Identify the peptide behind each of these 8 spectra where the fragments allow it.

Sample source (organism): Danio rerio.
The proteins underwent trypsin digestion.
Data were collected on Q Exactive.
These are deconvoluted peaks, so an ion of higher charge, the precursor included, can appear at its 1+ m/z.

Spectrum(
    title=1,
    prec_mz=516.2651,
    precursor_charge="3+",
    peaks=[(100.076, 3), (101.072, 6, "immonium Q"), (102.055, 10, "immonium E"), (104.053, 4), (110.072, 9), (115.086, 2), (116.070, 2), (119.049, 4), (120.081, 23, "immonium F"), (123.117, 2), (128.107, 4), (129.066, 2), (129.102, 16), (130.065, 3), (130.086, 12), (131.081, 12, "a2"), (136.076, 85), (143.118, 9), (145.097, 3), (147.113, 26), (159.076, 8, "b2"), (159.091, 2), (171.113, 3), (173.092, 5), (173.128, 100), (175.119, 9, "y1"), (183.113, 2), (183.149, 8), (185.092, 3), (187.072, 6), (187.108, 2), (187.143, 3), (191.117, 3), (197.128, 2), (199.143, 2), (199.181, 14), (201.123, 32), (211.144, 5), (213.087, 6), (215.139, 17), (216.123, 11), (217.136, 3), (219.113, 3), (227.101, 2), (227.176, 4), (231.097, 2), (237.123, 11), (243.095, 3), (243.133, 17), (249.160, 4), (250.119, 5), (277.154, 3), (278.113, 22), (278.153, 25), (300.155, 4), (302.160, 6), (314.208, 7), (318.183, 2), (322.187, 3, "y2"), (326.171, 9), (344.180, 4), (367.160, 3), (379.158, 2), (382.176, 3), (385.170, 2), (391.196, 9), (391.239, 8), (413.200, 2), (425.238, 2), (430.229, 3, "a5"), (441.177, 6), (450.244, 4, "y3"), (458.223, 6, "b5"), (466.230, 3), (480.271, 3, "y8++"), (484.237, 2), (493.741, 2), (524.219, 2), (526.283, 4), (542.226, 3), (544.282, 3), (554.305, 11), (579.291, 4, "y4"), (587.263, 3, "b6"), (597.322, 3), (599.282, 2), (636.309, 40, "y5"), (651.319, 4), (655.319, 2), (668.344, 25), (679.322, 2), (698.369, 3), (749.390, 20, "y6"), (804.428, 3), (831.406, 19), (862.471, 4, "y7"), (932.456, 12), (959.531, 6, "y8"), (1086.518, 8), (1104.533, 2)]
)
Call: SAEGLEPLLGEQFR with an M+1 precursor
Chance of being right: 0.90
Protein match: 5,6-dihydroxyindole-2-carboxylic acid oxidase (tyrp1b, Q6DGE4)
Measured neutral mass: 1545.773 Da (M+1 peak)
Residues whose order the peaks leave open: S1-A2, E3-L5
Looks chimeric with: SLIETATYNYIMK (3+, m/z 516.27): y1 147.113 | b2 201.123 | y2 278.153 | b3 314.208 | y3 391.239 | y5 668.344 | y6 831.406 | y7 932.456 | y9 1104.533

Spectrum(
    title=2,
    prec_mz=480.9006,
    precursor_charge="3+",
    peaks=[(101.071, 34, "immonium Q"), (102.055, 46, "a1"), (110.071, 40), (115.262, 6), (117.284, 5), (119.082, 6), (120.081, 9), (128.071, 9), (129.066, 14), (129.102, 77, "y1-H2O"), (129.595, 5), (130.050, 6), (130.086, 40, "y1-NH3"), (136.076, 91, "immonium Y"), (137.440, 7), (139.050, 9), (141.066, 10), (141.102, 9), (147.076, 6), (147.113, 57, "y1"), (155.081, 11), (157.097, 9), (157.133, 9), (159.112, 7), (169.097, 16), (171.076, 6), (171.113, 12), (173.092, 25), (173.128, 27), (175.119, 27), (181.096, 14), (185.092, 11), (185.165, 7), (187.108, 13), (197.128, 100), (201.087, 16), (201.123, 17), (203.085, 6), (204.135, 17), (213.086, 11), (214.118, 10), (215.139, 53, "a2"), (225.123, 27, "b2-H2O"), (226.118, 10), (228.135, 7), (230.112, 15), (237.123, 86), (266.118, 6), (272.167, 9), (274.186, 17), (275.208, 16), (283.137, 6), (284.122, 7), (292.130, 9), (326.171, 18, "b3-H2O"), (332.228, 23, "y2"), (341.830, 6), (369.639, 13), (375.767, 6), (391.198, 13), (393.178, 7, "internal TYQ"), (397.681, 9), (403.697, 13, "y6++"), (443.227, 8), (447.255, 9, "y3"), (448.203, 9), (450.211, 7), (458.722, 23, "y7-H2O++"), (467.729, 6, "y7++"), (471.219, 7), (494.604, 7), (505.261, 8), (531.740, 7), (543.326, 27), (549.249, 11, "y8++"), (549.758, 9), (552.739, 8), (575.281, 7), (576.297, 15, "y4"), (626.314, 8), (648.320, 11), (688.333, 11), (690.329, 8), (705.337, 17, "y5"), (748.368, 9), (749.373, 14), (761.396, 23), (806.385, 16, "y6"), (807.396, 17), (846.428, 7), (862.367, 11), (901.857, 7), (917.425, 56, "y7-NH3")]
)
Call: ELTYQTEEDK[Carbamidomethyl]K
Chance of being right: 0.70
Measured neutral mass: 1439.680 Da

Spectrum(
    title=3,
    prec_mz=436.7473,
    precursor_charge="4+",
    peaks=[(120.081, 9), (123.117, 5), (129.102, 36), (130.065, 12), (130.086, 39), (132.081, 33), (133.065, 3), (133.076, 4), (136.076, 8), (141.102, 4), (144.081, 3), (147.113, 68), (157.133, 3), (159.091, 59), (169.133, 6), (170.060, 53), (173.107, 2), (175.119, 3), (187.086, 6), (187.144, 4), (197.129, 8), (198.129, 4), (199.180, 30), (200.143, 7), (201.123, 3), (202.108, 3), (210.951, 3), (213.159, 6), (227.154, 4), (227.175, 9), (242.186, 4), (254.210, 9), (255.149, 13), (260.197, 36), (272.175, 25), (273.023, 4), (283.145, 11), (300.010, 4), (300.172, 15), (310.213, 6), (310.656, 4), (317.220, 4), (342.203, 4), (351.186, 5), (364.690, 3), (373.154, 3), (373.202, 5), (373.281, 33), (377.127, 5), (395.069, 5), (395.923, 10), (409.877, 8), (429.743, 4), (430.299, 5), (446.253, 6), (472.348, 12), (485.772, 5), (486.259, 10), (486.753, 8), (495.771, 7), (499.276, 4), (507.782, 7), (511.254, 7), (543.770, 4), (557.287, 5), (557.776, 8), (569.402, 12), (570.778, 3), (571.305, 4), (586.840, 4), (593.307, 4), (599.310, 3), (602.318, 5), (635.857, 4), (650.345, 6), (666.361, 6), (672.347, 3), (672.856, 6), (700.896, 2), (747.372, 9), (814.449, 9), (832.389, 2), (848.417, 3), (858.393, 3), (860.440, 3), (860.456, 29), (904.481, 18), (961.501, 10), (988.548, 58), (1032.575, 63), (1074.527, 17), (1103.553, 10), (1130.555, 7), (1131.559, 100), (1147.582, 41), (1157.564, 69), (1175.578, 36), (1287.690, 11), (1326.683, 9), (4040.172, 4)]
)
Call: none found
Measured neutral mass: 1742.960 Da

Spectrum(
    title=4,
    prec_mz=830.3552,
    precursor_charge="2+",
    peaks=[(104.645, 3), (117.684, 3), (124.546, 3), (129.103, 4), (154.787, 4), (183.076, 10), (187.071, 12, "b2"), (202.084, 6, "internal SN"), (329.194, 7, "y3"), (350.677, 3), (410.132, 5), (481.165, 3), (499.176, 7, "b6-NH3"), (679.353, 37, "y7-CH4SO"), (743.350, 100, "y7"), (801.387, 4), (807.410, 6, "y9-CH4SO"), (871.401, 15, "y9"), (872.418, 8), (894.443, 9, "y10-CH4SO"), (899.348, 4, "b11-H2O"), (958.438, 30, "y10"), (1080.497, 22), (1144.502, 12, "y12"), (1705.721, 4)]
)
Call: GEAGSNGESGAP[Oxidation]GPM[Oxidation]GPR
Chance of being right: 0.25
Close rivals: GEAGSNGESGAP[Oxidation]GP[Oxidation]MGPR 0.10
Measured neutral mass: 1658.696 Da

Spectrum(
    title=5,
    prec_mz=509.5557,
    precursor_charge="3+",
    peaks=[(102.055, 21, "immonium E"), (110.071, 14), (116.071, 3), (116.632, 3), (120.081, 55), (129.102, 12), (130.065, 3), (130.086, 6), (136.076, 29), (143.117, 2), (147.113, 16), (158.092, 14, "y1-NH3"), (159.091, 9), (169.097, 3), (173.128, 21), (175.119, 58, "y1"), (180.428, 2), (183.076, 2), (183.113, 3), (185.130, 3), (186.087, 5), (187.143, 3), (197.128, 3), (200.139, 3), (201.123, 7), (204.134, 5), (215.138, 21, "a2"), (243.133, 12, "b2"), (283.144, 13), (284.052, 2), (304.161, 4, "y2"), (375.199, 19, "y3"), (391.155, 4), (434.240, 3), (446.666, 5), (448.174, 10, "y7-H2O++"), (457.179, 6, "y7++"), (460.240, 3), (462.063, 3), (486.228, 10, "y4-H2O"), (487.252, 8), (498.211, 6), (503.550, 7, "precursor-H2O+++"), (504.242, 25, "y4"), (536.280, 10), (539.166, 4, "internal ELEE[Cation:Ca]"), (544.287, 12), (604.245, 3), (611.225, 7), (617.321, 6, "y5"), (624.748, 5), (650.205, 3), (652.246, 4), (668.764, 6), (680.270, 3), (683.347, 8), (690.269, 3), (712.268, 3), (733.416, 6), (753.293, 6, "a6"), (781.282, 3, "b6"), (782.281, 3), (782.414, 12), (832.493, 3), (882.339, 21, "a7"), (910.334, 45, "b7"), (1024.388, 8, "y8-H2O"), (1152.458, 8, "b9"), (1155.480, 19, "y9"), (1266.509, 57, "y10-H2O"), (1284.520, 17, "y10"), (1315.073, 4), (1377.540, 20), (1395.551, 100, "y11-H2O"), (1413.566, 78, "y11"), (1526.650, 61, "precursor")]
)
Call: IEELEEELEAER with a calcium ion in place of two protons (+37.947 Da) (unlocalised)
Chance of being right: 0.45
Close rivals: IEELEEEIEAER plus a calcium ion in place of two protons (+37.947 Da), site not determined 0.45
Measured neutral mass: 1525.645 Da

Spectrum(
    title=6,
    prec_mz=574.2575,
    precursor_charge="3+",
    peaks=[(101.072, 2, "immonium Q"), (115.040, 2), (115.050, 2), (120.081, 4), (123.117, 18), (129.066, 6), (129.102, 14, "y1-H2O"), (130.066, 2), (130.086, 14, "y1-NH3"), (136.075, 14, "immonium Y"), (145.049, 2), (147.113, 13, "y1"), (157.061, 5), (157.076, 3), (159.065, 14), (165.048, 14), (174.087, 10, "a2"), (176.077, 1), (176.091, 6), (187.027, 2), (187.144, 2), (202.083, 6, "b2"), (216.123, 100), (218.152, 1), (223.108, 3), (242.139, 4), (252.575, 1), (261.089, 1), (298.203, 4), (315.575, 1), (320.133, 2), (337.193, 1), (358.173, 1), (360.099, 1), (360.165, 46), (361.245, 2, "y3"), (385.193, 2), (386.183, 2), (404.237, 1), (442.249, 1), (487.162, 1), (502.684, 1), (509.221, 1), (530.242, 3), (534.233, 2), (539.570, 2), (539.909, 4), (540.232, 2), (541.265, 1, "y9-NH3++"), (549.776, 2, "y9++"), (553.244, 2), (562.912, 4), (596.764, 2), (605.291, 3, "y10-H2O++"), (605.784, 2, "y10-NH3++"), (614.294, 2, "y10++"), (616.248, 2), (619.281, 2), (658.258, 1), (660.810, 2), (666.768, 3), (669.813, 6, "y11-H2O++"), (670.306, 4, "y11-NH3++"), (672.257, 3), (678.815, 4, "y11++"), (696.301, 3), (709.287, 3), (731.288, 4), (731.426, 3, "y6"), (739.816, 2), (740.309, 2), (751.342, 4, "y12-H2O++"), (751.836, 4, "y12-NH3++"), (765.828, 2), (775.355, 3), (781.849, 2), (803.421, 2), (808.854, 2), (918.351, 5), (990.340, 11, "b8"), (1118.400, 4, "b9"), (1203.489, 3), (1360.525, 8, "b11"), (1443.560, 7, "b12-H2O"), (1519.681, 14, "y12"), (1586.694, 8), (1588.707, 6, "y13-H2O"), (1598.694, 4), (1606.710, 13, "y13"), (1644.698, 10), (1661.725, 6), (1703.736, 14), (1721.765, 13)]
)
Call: NSYEETLDQLETLK and a calcium ion in place of two protons (+37.947 Da), position not fixed by the fragments
Chance of being right: 0.90
Measured neutral mass: 1719.751 Da

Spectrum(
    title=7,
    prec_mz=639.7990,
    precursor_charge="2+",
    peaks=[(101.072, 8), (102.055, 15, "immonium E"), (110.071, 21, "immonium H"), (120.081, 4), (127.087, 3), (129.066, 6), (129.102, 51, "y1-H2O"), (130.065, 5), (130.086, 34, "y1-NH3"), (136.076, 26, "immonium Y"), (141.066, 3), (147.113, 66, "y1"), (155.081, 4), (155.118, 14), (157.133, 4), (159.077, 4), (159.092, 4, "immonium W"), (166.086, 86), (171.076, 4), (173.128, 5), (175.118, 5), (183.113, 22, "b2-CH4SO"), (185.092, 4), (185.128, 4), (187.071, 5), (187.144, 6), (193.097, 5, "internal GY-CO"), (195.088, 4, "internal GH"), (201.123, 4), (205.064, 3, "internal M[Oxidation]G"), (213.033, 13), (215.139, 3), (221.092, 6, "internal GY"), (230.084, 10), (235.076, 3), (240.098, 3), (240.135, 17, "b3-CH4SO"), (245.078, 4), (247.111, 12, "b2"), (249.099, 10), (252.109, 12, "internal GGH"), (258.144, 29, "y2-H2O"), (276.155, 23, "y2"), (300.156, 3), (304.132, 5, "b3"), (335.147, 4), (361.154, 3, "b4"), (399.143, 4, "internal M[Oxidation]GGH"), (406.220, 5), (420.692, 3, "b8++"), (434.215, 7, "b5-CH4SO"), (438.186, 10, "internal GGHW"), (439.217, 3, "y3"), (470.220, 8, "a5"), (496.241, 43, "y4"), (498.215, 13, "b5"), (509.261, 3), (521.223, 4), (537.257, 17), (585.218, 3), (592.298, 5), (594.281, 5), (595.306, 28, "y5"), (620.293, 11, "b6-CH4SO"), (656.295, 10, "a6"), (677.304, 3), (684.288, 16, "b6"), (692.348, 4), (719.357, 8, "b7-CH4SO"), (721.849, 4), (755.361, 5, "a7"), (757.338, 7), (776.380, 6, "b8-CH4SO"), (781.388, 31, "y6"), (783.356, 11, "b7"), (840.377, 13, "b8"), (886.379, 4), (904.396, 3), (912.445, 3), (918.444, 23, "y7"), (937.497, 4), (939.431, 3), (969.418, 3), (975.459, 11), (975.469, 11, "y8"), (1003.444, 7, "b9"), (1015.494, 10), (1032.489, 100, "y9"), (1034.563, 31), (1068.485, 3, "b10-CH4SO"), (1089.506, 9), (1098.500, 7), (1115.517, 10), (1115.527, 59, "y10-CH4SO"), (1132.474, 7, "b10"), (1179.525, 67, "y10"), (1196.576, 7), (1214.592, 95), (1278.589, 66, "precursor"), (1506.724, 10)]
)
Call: VM[Oxidation]GGHWVGYEK
Chance of being right: 0.99
Protein match: Crystallin, gamma MX,-like 2 (crygmxl2, Q4VBU2)
Measured neutral mass: 1277.583 Da
Residues whose order the peaks leave open: none

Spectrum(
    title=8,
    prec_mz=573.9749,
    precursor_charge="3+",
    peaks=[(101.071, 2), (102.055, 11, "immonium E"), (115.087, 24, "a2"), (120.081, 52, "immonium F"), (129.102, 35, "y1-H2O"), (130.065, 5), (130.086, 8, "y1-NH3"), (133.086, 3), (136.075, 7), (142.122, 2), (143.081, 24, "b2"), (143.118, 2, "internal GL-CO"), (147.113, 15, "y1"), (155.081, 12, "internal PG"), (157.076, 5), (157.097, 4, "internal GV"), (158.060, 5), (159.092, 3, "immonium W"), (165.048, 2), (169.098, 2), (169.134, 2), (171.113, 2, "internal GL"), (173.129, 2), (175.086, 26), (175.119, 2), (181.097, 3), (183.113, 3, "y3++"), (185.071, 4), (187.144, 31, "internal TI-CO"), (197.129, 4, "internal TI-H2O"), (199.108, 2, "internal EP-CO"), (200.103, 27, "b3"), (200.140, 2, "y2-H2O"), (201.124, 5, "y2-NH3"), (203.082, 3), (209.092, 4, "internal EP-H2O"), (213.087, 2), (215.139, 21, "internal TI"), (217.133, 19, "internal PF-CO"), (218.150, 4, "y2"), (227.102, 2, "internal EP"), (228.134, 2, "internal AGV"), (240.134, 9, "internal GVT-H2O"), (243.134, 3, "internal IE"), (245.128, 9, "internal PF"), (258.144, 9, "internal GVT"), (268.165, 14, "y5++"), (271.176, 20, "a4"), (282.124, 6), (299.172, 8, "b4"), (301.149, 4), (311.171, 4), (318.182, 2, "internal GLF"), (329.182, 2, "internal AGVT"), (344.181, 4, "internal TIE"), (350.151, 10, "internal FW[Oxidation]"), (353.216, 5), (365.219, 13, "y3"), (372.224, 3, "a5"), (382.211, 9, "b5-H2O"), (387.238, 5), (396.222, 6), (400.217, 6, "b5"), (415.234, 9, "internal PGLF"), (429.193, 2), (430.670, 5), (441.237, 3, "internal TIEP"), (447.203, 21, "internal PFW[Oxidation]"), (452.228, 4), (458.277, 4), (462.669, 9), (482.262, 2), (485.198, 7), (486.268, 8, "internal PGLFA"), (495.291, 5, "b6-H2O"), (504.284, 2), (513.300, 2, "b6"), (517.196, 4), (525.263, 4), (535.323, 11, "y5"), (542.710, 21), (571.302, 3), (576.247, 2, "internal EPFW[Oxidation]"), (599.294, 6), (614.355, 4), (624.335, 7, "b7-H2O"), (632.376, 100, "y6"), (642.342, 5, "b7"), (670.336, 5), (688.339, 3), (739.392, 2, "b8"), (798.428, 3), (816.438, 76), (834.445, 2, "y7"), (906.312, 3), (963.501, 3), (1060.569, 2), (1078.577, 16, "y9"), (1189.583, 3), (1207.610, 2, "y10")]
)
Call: AAGVTIEPFW[Oxidation]PGLFAK
Chance of being right: 0.90
Protein match: Large ribosomal subunit protein P1 (rplp1, Q6P5K5)
Measured neutral mass: 1718.903 Da
Residues whose order the peaks leave open: G12-L13